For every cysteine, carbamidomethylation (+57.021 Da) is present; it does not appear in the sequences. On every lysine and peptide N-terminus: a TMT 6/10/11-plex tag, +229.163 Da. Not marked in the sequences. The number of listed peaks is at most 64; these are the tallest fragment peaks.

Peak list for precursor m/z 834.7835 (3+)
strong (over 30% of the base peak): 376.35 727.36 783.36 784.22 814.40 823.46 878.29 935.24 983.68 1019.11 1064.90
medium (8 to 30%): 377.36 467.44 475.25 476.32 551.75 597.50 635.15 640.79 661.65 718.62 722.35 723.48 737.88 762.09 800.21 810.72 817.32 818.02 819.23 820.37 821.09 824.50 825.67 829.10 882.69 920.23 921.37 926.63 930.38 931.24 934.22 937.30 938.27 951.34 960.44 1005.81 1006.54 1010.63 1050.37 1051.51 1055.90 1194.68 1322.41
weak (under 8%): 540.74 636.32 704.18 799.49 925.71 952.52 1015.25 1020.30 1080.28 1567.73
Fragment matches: [(376.35, "y1"), (377.36, "y1+i"), (475.25, "y2"), (540.74, "b8^2"), (597.50, "b9^2"), (635.15, "y3"), (636.32, "y3+i"), (661.65, "b10^2"), (704.18, "y4-18"), (722.35, "y4"), (723.48, "y4+i"), (727.36, "b11^2"), (783.36, "b12^2"), (829.10, "precursor-18^3"), (920.23, "y14^2"), (925.71, "b15-18^2"), (937.30, "y6"), (951.34, "b7"), (952.52, "b7+i"), (1050.37, "y7"), (1080.28, "b8")]
Shortlist: {"SFSLTSVELQMLTNSCVK": "near certain"}
Calculated monoisotopic mass: 2501.3275 Da; Intensity explained: 31%; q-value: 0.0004; Protein: Breakpoint cluster region protein (Bcr, Q6PAJ1); Location: 870-887

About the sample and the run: The origin of the sample is Mus musculus. Digestion enzyme: trypsin. The peptide ions were fragmented by CID. Low-resolution MS/MS; allow 0.5 m/z on fragment masses.